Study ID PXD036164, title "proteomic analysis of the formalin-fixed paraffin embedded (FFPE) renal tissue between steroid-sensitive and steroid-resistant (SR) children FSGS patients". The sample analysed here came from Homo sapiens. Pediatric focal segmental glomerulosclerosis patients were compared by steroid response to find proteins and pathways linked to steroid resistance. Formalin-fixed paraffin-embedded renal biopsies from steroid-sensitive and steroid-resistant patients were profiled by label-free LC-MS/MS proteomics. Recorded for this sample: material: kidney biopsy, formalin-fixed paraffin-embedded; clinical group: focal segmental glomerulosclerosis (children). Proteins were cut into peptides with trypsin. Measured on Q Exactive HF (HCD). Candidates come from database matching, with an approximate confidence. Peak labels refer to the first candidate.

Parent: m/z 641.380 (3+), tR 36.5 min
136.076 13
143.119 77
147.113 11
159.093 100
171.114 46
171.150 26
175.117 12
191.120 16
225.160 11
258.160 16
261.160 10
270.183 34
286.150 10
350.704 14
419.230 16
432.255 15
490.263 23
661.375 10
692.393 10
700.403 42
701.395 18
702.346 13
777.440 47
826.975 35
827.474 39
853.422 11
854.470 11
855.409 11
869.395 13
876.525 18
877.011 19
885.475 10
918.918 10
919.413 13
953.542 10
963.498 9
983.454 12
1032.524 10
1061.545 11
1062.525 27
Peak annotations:
* 143.119 = a2
* 147.113 = y1
* 171.114 = b2
* 261.160 = y2
* 270.183 = b3
* 350.704 = y7++
* 419.230 = y4
* 490.263 = y5
* 692.393 = y14++
* 700.403 = y7
* 777.440 = y16++
* 826.975 = y17++
* 827.474 = y17++ 13C
* 876.525 = y18++
* 885.475 = y10
Putative IDs:
  GIVVGIK(me)LDQGGAPLAGTNK (moderate, 65%)
  GIVVGIKLD(me)QGGAPLAGTNK (very weak, 20%)
  anything else (very weak, 15%)
The site of the modification is ambiguous.
From protein: Fructose-bisphosphate aldolase B (ALDOB, P05062) | Protein's organism: Homo sapiens